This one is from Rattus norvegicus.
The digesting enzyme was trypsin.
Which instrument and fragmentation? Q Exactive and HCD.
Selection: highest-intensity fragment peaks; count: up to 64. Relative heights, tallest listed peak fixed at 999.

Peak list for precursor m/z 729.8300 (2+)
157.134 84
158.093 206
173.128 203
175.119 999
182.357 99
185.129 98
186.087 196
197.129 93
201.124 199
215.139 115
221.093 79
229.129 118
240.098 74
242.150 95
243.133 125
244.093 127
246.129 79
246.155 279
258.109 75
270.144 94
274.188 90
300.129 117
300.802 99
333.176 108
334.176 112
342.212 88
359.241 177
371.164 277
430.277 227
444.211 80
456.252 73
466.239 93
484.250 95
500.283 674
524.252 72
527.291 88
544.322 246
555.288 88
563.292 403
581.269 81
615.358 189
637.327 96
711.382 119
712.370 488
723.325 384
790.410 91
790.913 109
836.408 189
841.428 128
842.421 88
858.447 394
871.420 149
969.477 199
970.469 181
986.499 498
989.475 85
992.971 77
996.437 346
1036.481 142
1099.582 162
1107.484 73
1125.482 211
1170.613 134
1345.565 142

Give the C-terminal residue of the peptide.
Arginine (R)

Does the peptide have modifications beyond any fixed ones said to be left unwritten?
Yes. Reportable: carbamidomethylation on C5 and carbamidomethylation on C7.

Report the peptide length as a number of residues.
12 residues long.

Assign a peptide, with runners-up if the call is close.
IGYEC[Carbamidomethyl]LC[Carbamidomethyl]PSGFR
Probability correct: 0.99

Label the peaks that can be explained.
175.119	y1
563.292	y5
723.325	y6
996.437	y8
1125.482	y9
158.093	y1-NH3
836.408	y7
1345.565	y11
334.176	b3
466.239	y4

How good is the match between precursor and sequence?
Calc. m/z 729.8289, error +1.6 ppm.

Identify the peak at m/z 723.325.
m/z 723.325 corresponds to y6, i.e. the last 6 residues (CPSGFR), charge 1+.

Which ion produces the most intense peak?
That's y1 at m/z 175.119, in other words the last residue (R), charge 1+.

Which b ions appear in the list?
b3.